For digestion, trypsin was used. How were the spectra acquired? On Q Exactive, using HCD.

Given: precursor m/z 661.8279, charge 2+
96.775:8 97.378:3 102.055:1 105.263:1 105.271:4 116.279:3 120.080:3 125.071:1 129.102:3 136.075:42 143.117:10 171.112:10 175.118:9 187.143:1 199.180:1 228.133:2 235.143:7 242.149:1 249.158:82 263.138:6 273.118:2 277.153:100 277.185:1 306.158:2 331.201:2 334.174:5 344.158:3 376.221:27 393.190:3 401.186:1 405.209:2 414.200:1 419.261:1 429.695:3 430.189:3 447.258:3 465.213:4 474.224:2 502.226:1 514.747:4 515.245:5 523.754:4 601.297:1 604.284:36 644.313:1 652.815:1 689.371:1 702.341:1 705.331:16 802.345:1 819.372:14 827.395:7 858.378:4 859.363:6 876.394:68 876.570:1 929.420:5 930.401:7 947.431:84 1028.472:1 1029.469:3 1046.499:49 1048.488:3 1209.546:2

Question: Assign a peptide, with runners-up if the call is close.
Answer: {"LYVAGNTPNSMR": "confident, 99%"}

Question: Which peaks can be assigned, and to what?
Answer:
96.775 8 ?
97.378 3 ?
102.055 1 ?
105.263 1 ?
105.271 4 ?
116.279 3 ?
120.080 3 ?
125.071 1 ?
129.102 3 ?
136.075 42 immonium Y
143.117 10 internal VA-CO
171.112 10 internal VA
175.118 9 y(1)
187.143 1 ?
199.180 1 ?
228.133 2 internal VAG
235.143 7 internal YV-CO
242.149 1 ?
249.158 82 a(2)
263.138 6 internal YV
273.118 2 internal GNT
277.153 100 b(2)
277.185 1 ?
306.158 2 y(2)
331.201 2 ?
334.174 5 internal YVA
344.158 3 internal AGNT
376.221 27 b(3)
393.190 3 y(3)
401.186 1 y(7)-H2O^2+
405.209 2 ?
414.200 1 ?
419.261 1 a(4)
429.695 3 y(8)-H2O^2+
430.189 3 y(8)-NH3^2+
447.258 3 b(4)
465.213 4 y(9)-H2O^2+
474.224 2 y(9)^2+
502.226 1 ?
514.747 4 y(10)-H2O^2+
515.245 5 y(10)-NH3^2+
523.754 4 y(10)^2+
601.297 1 b(6)-NH3
604.284 36 y(5)
644.313 1 ?
652.815 1 p-H2O^2+
689.371 1 ?
702.341 1 b(7)-NH3
705.331 16 y(6)
802.345 1 y(7)-NH3
819.372 14 y(7)
827.395 7 ?
858.378 4 y(8)-H2O
859.363 6 y(8)-NH3
876.394 68 y(8)
876.570 1 ?
929.420 5 y(9)-H2O
930.401 7 y(9)-NH3
947.431 84 y(9)
1028.472 1 ?
1029.469 3 y(10)-NH3
1046.499 49 y(10)
1048.488 3 ?
1209.546 2 ?

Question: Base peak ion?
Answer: Peak m/z 277.153 -> b(2): the first 2 residues (LY), charge 1+.

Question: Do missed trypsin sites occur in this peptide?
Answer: Missed cleavages: none.